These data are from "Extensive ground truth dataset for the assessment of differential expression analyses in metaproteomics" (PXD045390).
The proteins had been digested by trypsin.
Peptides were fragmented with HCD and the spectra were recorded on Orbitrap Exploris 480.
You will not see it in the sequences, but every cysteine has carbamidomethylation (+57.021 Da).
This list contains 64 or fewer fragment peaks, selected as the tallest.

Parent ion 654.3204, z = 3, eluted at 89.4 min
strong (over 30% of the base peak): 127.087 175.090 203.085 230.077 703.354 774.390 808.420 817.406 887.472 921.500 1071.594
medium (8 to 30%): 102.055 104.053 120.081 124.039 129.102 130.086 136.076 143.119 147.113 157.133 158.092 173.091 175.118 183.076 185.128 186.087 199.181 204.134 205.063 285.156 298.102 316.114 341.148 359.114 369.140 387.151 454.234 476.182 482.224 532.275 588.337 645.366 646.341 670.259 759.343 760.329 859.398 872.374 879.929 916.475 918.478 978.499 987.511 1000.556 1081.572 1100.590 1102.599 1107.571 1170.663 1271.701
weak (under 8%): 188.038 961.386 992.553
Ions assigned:
147.11,y1 +K
204.13,y2 +G
703.35,y7
774.39,y8 +A
887.47,y9 +I
1000.56,y10 +L
1071.59,y11 +A
1170.66,y12 +V
1271.70,y13 +T
879.93,y17^2
203.09,b2 +AM
961.39,b9
129.10,y1-18
130.09,y1-17
175.09,a2
186.09,internal AGG
102.06,imm(E)
104.05,imm(M)
120.08,imm(F)
Candidate sequences:
* AMNDEETVALIAGGHTFGK (firm, 99%)
PTMs: none | Molecular formula: C84H133N23O29S | Explained intensity: 39% | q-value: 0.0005 | Cleavage: one end was not made by the enzyme | Stretches of unproven order: A1-M2, N3-E6, G13-F17